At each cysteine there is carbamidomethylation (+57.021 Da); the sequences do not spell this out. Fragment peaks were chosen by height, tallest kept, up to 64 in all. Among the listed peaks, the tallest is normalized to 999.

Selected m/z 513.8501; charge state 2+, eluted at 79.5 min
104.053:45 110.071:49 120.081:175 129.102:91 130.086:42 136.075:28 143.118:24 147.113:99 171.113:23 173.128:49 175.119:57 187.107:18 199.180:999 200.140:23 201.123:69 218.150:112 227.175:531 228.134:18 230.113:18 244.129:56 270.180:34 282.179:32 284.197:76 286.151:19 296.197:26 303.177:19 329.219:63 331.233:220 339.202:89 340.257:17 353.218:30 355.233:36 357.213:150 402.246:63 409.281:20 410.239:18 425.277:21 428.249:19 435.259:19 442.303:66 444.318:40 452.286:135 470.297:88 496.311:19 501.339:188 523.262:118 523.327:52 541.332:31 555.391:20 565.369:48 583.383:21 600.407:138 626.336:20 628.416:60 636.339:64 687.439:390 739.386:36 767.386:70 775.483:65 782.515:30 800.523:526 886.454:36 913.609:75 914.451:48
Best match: LLLSVGILAK - very strong, 99%
PTMs: none | Monoisotopic mass: 1025.6849 Da | Precursor error: +0.8 ppm | Bonds covered: 9 of 9 | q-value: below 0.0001 | Source protein: CMP-sialic acid transporter (SLC35A1, P78382) | Species: Homo sapiens | Precursor neutral mass: 1025.686 Da
Interpreted peaks: a2+ 199.180, b2+ 227.175, y8+ 800.523, y7+ 687.439, y3+ 331.233, y5+ 501.339, int(LSVG) 357.213, y6+ 600.407, y2+ 218.150, y1+ 147.113, y1-H2O+ 129.102, int(GIL) 284.197, y9+ 913.609, y2-NH3+ 201.123, int(SVG) 244.129, b6-H2O+ 565.369, y1-NH3+ 130.086, y4+ 444.318, int(GILA) 355.233, int(VGI) 270.180, y8-H2O+ 782.515, int(GI-CO) 143.118, y2-H2O+ 200.140, int(GI) 171.113, b6+ 583.383, b4-H2O+ 409.281, int(SV) 187.107, b3+ 340.257
Likely co-fragmented peptide: RPPGDIMFLLVQR (3+), giving y1+ 175.119, y2+ 303.177, y3+ 402.246, b5+ 523.262, y5+ 628.416, b7+ 767.386, y6+ 775.483, b8+ 914.451

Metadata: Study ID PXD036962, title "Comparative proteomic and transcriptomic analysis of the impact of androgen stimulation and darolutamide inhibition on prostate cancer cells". The sample was prepared from Homo sapiens. Sample conditions: strain: VCaP; material: prostate cancer cell line. Proteins were subjected to digestion with trypsin. For these measurements the instrument was Q Exactive Plus and fragmentation was done by HCD.